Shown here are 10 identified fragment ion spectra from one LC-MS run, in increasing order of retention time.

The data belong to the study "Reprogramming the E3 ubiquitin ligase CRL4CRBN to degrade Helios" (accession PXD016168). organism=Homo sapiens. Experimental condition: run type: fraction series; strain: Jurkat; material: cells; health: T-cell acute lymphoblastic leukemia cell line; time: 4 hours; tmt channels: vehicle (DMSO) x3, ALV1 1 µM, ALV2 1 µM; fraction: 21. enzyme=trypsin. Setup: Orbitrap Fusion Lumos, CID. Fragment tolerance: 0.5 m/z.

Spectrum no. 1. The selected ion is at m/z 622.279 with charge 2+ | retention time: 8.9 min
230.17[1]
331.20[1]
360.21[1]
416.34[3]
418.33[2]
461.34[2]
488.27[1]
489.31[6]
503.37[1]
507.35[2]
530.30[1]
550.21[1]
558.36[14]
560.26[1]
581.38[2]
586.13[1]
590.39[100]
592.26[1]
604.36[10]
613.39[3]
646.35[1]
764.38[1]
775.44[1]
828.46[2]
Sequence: (tmt)-ADTEEM(ox)M(ox)R (90%)
Theoretical neutral mass: 1242.5423 Da
Identified fragments:
ion	m/z
b2	416.34
y4-NH3	581.38
a3	489.31
p-H2O 2+	613.39

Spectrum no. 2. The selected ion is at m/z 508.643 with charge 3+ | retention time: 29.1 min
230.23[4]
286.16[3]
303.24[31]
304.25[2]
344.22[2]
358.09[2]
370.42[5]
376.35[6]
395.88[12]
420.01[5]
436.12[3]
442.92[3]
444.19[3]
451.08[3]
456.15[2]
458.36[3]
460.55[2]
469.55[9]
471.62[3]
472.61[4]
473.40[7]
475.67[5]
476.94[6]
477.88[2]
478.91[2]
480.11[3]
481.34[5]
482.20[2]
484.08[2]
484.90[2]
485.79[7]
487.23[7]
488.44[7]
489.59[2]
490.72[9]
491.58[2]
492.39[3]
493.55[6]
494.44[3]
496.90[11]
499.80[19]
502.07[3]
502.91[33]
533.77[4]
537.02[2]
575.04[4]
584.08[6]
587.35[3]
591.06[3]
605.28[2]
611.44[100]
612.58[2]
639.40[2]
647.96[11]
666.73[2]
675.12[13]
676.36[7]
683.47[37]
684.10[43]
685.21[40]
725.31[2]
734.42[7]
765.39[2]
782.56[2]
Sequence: (tmt)-NNFEGK(tmt)K(tmt) (90%)
Theoretical neutral mass: 1522.9076 Da
Identified fragments:
ion	m/z
y1	376.35
y3 2+	395.88
b1	344.22
b2	458.36
b3	605.28
b3 2+	303.24
b4	734.42
p-H2O 3+	502.91

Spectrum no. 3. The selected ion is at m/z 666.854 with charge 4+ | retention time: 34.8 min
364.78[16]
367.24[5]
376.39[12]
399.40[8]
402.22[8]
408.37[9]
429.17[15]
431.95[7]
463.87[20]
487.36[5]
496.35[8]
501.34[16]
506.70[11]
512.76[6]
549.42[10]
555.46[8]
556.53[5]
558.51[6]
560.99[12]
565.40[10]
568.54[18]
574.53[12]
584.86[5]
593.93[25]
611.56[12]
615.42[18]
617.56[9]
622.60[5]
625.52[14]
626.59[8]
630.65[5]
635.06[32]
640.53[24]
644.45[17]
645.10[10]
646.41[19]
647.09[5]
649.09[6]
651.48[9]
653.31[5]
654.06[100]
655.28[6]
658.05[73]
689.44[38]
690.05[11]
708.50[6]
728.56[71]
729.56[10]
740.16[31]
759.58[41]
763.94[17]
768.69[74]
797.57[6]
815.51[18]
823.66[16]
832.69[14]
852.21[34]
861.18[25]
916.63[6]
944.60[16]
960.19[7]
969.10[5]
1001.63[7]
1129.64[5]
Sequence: (tmt)-QEAGISEGQGTAGEEEEK(tmt)K(tmt) (99%)
Theoretical neutral mass: 2663.3859 Da
Identified fragments:
ion	m/z
y1	376.39
y3 2+	431.95
y4 2+	496.35
y5 2+	560.99
y6 2+	625.52
y7 2+	654.06
y8 2+	689.44
y9 2+	740.16
y10 2+	768.69
y11 2+	832.69
y12 2+	861.18
y12 3+	574.53
y13 3+	617.56
y14 2+	969.10
b2	487.36
b3	558.51
b4	615.42
b5	728.56
b6	815.51
b7	944.60
b8	1001.63
b9	1129.64
b9 2+	565.40
b10 2+	593.93
b11 2+	644.45
b13 2+	708.50
y11-H2O 2+	823.66
y12-H2O 2+	852.21
y14-H2O 2+	960.19
b6-H2O	797.57
b10-H2O 2+	584.86
b5 isotope	729.56

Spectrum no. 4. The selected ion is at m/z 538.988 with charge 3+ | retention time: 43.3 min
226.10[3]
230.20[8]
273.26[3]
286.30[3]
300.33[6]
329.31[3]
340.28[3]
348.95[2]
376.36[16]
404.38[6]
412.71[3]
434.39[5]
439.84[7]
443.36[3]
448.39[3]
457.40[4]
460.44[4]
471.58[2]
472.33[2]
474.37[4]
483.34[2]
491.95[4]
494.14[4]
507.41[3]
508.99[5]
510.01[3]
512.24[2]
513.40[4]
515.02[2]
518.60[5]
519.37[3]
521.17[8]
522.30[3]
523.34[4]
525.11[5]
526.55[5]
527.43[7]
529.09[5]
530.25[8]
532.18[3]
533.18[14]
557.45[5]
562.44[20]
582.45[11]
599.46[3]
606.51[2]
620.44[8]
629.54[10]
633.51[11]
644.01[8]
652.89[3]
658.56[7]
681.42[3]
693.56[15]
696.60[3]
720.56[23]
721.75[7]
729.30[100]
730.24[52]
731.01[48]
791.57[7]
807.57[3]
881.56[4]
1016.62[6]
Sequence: (tmt)-VNRPQASAWK(tmt) (99%)
Theoretical neutral mass: 1613.9408 Da
Identified fragments:
ion	m/z
y1	376.36
y2	562.44
y3	633.51
y4	720.56
y5	791.57
y6 2+	460.44
y7	1016.62
y7 2+	508.99
y9 2+	644.01
b1	329.31
b2	443.36
b3	599.46
b4	696.60
b6 2+	448.39
b7 2+	491.95
b8 2+	527.43
b9 2+	620.44
b3-NH3	582.45
p-H2O 3+	533.18
y4 isotope	721.75

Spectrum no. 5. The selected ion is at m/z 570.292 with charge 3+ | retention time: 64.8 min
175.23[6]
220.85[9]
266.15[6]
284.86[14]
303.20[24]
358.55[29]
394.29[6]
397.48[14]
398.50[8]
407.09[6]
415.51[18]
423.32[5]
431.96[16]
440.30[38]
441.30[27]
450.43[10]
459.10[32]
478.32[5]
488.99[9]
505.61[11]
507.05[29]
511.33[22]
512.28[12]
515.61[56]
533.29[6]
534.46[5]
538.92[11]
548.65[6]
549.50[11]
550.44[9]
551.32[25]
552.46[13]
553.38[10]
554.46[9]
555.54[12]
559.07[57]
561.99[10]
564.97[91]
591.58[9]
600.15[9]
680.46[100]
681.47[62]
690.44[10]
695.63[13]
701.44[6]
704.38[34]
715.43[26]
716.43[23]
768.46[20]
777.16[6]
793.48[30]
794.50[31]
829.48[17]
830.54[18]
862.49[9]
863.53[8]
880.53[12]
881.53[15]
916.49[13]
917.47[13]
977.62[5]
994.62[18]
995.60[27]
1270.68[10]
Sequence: (tmt)-TFSDISNFGAHQR (99%)
Theoretical neutral mass: 1707.8532 Da
Identified fragments:
ion	m/z
y1	175.23
y2	303.20
y3	440.30
y3 2+	220.85
y4	511.33
y5 2+	284.86
y6	715.43
y6 2+	358.55
y7	829.48
y7 2+	415.51
y8	916.49
y8 2+	459.10
y9 2+	515.61
b2	478.32
b4	680.46
b5	793.48
b6	880.53
b7	994.62
b9 2+	600.15
y3-NH3	423.32
y5-NH3	551.32
b6-H2O	862.49
b6-H2O 2+	431.96
b7-NH3	977.62
b7-H2O 2+	488.99
a2 or y8-NH3 2+	450.43

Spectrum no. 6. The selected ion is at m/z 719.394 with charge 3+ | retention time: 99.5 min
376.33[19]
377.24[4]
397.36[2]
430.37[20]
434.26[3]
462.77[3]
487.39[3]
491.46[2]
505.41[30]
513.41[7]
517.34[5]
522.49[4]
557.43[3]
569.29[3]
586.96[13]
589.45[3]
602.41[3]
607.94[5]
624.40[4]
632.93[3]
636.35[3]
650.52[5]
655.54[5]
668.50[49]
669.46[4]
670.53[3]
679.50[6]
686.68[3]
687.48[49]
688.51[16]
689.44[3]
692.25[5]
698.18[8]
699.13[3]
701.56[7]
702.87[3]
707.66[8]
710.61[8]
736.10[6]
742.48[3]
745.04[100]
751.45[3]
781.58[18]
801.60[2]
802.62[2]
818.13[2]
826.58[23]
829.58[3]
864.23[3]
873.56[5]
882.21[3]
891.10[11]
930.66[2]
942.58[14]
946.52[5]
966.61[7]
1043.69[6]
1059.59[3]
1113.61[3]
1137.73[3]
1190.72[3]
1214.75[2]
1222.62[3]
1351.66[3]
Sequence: (tmt)-TVPQSSLTM(ox)GQLYEK(tmt) (99%)
Theoretical neutral mass: 2155.1601 Da
Identified fragments:
ion	m/z
y1	376.33
y2	505.41
y3	668.50
y4	781.58
y6	966.61
y7	1113.61
y7 2+	557.43
y8	1214.75
y8 2+	607.94
y11 2+	751.45
y13 2+	864.23
b2	430.37
b5	742.48
b6	829.58
b7	942.58
b8	1043.69
b8 2+	522.49
b9	1190.72
b10 2+	624.40
b12 2+	745.04
b13 2+	826.58
b14 2+	891.10
y2-H2O	487.39
y3-H2O	650.52
b9-H2O 2+	586.96
a6	801.60
y1 isotope	377.24
y3 isotope	669.46

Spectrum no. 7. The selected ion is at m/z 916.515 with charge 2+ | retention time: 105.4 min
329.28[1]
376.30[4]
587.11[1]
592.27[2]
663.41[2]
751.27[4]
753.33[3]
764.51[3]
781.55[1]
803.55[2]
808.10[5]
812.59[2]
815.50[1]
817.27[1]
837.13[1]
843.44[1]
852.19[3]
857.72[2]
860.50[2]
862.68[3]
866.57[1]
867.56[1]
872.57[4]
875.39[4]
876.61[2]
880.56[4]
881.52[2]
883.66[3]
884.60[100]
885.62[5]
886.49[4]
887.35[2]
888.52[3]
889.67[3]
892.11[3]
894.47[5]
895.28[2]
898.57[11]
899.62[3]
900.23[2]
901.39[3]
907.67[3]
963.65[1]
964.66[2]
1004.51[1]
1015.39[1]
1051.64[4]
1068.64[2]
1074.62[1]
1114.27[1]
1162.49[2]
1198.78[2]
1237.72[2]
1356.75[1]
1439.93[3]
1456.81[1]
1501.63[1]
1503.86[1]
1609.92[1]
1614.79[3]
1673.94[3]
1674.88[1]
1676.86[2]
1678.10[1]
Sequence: (tmt)-VM(ox)GTFSTVTSTVK(tmt) (90%)
Theoretical neutral mass: 1831.0167 Da
Identified fragments:
ion	m/z
y1	376.30
y4	663.41
y5	764.51
y8	1051.64
a5	753.33
p-H2O 2+	907.67

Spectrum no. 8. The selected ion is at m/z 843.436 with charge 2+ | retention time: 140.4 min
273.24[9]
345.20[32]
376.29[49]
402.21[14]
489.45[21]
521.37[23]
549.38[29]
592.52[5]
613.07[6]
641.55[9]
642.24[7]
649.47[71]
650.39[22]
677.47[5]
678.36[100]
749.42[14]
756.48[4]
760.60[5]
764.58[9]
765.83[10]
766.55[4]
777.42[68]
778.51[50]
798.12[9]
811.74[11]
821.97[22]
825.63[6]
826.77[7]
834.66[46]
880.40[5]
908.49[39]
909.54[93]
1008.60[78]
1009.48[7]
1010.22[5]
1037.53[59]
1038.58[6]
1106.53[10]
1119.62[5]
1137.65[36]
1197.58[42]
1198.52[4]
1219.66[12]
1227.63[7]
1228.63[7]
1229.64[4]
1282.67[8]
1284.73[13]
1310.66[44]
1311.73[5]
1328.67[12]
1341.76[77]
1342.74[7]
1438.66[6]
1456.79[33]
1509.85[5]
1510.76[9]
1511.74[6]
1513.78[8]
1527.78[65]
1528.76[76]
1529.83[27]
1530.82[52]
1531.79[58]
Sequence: (tmt)-DGFEVMEC(cam)IK(tmt) (99%)
Theoretical neutral mass: 1684.8570 Da
Identified fragments:
ion	m/z
y1	376.29
y2	489.45
y3	649.47
y4	778.51
y5	909.54
y6	1008.60
y7	1137.65
y8	1284.73
y9	1341.76
b1	345.20
b2	402.21
b3	549.38
b4	678.36
b5	777.42
b6	908.49
b7	1037.53
b8	1197.58
b9	1310.66
y4-H2O	760.60
y7-H2O	1119.62
a3	521.37
a5	749.42
a9	1282.67
p-H2O 2+	834.66
y6 isotope	1009.48
b7 isotope	1038.58
b8 isotope	1198.52
b9 isotope	1311.73
y9 isotope	1342.74

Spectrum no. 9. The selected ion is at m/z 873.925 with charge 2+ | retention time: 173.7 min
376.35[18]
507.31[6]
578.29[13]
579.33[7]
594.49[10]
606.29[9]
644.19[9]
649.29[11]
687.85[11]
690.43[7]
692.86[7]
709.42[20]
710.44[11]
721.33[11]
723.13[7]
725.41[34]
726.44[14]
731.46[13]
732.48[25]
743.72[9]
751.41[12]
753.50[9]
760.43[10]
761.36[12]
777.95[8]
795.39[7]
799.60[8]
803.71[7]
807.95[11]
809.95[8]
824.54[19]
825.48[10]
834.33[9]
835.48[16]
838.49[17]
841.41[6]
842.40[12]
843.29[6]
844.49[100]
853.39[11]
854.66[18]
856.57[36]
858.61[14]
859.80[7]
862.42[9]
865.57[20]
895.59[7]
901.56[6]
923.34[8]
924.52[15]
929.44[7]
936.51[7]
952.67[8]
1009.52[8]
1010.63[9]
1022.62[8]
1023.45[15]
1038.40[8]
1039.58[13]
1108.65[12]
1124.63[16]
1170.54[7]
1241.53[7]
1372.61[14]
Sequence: (ac)-SIMSYNGGAVM(ox)AMK(tmt) (95%)
Theoretical neutral mass: 1745.8353 Da
Identified fragments:
ion	m/z
y1	376.35
y2	507.31
y3	578.29
y4	725.41
y5	824.54
y6	895.59
y7	952.67
y8	1009.52
y10 2+	644.19
b7	795.39
b9	923.34
b10	1022.62
b5-H2O	606.29
b6-NH3	721.33
b8-H2O	834.33
b8-NH3	835.48
y3 isotope	579.33
y4 isotope	726.44
y5 isotope	825.48

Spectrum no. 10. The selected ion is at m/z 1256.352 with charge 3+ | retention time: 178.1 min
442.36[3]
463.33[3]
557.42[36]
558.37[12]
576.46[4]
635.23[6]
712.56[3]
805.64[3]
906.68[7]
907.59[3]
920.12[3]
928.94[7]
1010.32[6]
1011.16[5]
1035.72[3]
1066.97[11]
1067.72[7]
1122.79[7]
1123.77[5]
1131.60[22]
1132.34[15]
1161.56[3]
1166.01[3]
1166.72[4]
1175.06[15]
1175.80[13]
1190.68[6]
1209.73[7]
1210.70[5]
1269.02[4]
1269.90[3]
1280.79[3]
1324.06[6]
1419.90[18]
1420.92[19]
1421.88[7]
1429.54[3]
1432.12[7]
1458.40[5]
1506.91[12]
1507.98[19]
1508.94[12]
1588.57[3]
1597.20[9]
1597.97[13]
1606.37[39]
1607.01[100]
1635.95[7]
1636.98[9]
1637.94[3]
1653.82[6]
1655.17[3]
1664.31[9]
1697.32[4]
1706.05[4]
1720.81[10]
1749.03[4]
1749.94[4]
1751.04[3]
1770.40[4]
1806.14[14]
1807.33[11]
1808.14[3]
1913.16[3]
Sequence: (tmt)-VIDPVTGK(tmt)PC(cam)AGTTYLESPLSSETTQLSK(tmt) (99%)
Theoretical neutral mass: 3766.0319 Da
Identified fragments:
ion	m/z
y2	463.33
y3	576.46
y5	805.64
y6	906.68
y7	1035.72
y8	1122.79
y9	1209.73
y11	1419.90
y12	1506.91
y13	1635.95
y14	1749.03
b2	442.36
b3	557.42
b8	1269.02
b8 2+	635.23
b15 2+	1010.32
b16 2+	1066.97
b17 2+	1131.60
b18 2+	1175.06
b12-NH3	1636.98
b10-H2O or y24 2+	1507.98
b3 isotope	558.37
y6 isotope	907.59
y8 isotope	1123.77
y9 isotope	1210.70
b8 isotope	1269.90
b12-NH3 isotope	1637.94
y14 isotope	1749.94